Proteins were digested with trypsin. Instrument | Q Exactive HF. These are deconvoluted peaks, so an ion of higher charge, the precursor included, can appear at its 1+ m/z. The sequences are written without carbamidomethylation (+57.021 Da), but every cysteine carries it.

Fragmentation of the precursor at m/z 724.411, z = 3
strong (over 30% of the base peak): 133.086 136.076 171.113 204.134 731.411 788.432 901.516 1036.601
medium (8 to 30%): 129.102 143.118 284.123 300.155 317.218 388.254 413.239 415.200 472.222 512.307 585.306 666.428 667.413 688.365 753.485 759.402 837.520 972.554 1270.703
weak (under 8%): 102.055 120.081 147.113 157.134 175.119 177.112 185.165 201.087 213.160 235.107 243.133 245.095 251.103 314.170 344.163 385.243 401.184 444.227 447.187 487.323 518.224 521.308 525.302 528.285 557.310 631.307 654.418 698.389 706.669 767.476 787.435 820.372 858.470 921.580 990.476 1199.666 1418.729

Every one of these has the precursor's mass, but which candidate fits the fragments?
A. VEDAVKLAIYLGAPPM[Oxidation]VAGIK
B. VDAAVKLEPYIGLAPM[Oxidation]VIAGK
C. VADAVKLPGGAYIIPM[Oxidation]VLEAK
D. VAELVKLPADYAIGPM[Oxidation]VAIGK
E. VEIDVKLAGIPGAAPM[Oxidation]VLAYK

Pick D, VAELVKLPADYAIGPM[Oxidation]VAIGK.

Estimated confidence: near certain, 99%
Explained peaks: y8+ 788.432 | imm(Y) 136.076 | y7+ 731.411 | b10+ 1036.601 | b2+ 171.113 | y9+ 901.516 | y2+ 204.134 | b7+ 753.485 | y1-H2O+ 129.102 | b12+ 1270.703 | b4+ 413.239 | a2+ 143.118 | b3+ 300.155 | int(PM[Oxidation]VAIG) 585.306 | y9-CH4SO+ 837.520 | b5+ 512.307 | y4+ 388.254 | y7-CH4SO+ 667.413 | int(PAD) 284.123 | y10+ 972.554 | int(IGPM[Oxidation]) 415.200 | y3+ 317.218 | y14+ 1418.729 | int(PADYA) 518.224 | y5+ 487.323 | int(AEL) 314.170 | b11+ 1199.666 | int(AE) 201.087 | int(PM[Oxidation]) 245.095 | a4+ 385.243 | int(GPM[Oxidation]V) 401.184 | int(PADYAI) 631.307 | int(PM[Oxidation]V) 344.163 | b9+ 921.580 | int(LV) 213.160 | int(PM[Oxidation]VAI) 528.285 | int(LV-CO) 185.165 | int(PADY) 447.187 | int(YA) 235.107 | int(EL) 243.133 | y1+ 147.113 | imm(E) 102.055